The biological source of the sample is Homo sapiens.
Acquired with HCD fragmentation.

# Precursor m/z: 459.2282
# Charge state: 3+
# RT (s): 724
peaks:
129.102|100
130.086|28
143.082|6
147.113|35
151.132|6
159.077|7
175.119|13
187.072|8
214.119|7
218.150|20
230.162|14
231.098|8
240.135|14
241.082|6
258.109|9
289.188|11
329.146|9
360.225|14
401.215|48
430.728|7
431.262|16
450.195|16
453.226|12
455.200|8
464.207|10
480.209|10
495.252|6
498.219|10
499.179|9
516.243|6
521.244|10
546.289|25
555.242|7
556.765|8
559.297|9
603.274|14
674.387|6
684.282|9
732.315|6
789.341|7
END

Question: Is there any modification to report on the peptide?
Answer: No modification to report.

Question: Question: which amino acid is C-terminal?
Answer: K = lysine.

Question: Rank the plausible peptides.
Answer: EEKEGEKDAAAAK (almost certain, 99%)

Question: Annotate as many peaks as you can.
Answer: 129.102 (y(1)-H2O), 130.086 (y(1)-NH3), 143.082 (int AA), 147.113 (y(1)), 159.077 (int EG-CO), 187.072 (int EG), 214.119 (int AAA), 218.150 (y(2)), 231.098 (a(2)), 241.082 (b(2)-H2O), 258.109 (int DAA), 289.188 (y(3)), 329.146 (int DAAA), 360.225 (y(4)), 430.728 (y(9)^2), 431.262 (y(5)), 453.226 (precursor-H2O^3), 464.207 (b(8)-H2O^2), 495.252 (y(10)^2), 498.219 (b(4)-H2O), 546.289 (y(6)), 555.242 (b(5)-H2O), 559.297 (y(11)^2), 674.387 (y(7)), 684.282 (b(6)-H2O)